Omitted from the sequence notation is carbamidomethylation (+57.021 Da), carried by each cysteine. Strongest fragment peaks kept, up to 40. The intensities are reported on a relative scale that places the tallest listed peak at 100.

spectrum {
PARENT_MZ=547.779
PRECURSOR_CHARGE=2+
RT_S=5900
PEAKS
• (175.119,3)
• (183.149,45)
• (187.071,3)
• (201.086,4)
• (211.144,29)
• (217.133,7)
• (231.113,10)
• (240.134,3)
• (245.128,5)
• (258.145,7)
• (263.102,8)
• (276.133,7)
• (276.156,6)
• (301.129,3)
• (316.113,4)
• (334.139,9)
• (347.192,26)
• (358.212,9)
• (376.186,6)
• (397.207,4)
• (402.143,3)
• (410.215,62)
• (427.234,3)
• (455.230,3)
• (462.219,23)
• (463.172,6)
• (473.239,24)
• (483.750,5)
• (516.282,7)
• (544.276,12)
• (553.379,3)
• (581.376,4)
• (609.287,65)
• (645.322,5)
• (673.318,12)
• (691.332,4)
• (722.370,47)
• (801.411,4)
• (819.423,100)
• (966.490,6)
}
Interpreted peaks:
m/z 276.16: y2+ +EK
m/z 347.19: y3+ +A
m/z 462.22: y4+ +D
m/z 609.29: y5+ +F
m/z 722.37: y6+ +L
m/z 819.42: y7+ +P
m/z 410.22: y7++
m/z 966.49: y8+ +F
m/z 483.75: y8++
m/z 276.13: b3+ +GAF
m/z 258.15: y2-H2O+
m/z 801.41: y7-H2O+
m/z 183.15: int PL-CO
m/z 187.07: int DA
m/z 201.09: int AE
m/z 211.14: int PL
m/z 217.13: int FP-CO
m/z 245.13: int FP
m/z 263.10: int FD
m/z 316.11: int DAE
m/z 334.14: int FDA
m/z 358.21: int FPL
m/z 376.19: int LFD
m/z 473.24: int PLFD
m/z 544.28: int PLFDA
m/z 673.32: int PLFDAE
First choice: GAFPLFDAEK, probability 0.99
PTMs: none
Elemental formula: C52H75N11O15
Bond coverage: 7 of 9
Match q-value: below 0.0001
Order taken from the database: G1-A2, E9-K10

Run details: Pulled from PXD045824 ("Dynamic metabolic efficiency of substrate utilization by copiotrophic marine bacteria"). Organisms in this study: Alteromonas macleodii and Ruegeria pomeroyi DSS-3. Experimental condition: strain: DSS-3; material: cells; medium: acetate. The protein sample was treated with trypsin for digestion. Which instrument? Orbitrap Fusion.